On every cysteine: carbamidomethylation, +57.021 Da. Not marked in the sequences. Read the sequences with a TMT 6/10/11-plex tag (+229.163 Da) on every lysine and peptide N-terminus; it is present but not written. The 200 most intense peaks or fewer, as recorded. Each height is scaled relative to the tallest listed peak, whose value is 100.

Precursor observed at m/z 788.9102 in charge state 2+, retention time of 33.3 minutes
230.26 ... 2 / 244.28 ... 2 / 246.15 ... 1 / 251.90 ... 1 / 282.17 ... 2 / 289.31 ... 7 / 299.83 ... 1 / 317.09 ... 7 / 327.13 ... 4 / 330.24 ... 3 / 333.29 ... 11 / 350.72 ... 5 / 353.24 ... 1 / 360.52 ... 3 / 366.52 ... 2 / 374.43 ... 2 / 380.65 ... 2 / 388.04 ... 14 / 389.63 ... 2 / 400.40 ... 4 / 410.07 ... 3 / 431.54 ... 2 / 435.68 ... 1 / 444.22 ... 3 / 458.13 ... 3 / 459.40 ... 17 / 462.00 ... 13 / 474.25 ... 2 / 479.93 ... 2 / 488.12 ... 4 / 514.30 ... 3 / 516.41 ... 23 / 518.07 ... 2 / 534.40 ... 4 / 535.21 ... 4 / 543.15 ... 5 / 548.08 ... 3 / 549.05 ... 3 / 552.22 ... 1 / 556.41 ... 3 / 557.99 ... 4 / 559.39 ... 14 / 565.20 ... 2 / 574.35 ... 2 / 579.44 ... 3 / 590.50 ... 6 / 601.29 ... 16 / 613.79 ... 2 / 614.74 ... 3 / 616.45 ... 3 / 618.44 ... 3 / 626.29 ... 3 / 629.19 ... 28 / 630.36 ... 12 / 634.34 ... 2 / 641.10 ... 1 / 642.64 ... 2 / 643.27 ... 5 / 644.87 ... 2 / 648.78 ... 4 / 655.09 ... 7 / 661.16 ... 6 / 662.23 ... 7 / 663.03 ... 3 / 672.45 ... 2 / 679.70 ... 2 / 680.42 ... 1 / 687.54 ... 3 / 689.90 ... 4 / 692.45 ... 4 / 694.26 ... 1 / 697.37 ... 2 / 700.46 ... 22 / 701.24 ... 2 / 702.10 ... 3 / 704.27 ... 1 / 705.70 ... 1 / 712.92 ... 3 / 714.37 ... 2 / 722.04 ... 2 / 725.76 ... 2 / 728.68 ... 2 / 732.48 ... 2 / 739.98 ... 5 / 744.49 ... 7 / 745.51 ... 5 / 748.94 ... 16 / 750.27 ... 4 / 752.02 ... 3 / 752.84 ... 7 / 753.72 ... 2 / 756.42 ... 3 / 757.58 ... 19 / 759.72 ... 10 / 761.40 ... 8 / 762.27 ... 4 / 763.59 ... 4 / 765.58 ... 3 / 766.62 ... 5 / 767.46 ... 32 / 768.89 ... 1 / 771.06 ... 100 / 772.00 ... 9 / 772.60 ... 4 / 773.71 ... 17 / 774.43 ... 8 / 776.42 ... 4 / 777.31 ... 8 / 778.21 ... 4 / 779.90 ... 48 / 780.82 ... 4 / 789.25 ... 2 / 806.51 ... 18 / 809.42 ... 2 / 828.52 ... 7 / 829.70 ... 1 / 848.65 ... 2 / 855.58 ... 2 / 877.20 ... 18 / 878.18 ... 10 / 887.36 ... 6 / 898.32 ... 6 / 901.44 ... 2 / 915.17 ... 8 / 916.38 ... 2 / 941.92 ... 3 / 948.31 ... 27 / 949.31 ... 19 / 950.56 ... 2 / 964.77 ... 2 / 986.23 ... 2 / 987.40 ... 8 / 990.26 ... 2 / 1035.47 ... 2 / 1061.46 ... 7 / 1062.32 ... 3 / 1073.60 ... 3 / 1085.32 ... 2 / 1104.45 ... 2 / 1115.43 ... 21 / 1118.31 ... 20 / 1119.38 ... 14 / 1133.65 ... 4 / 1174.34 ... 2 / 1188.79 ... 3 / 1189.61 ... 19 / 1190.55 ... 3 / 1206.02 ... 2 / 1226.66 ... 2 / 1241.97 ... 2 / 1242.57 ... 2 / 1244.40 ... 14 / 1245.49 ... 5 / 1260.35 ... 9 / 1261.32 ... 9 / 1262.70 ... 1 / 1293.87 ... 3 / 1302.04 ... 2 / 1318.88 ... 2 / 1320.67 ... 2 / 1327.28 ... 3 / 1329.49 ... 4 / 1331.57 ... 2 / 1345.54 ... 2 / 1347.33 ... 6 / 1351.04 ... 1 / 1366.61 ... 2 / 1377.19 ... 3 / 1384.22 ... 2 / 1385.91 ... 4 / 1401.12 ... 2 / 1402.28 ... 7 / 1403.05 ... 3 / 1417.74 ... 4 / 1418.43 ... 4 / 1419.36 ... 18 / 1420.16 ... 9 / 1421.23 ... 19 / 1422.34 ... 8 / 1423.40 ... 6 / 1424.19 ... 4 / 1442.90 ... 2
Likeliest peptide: SAAGLAAGSAEETGR
ID confidence: 99%
Modifications: only the fixed ones | Formula: C61[13C]4H110N19[15N]O25 | Calculated mass: 1575.8056 Da | Precursor error: +0.2 ppm | Bond coverage: 13 of 14 | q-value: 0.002 | Peptide ends: one end was not made by the enzyme
Peak labels: 317.09: b1; 388.04: b2; 462.00: y4; 488.12: a4; 601.29: a5; 629.19: b5; 630.36: b5+i; 662.23: y6; 663.03: y6+i; 700.46: b6; 748.94: y7; 771.06: b7; 772.00: b7+i; 779.90: parent-H2O^2; 877.20: y9; 878.18: y9+i; 948.31: y10; 949.31: y10+i; 986.23: b10; 1061.46: y11; 1062.32: y11+i; 1115.43: b11; 1118.31: y12; 1119.38: y12+i; 1189.61: y13; 1190.55: y13+i; 1244.40: b12; 1245.49: b12+i; 1260.35: y14; 1345.54: b13

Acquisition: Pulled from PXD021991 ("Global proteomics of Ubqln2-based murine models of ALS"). Organisms in this study: Homo sapiens and Mus musculus. Recorded for this sample: material: hippocampus; tmt channels: Ubqln2 knockout and wild type littermates mixed; method: TMT10-plex SPS-MS3, Orbitrap Fusion; fraction: 9. The sample was digested using trypsin. Spectra were acquired by CID fragmentation. Fragment tolerance: 0.5 m/z.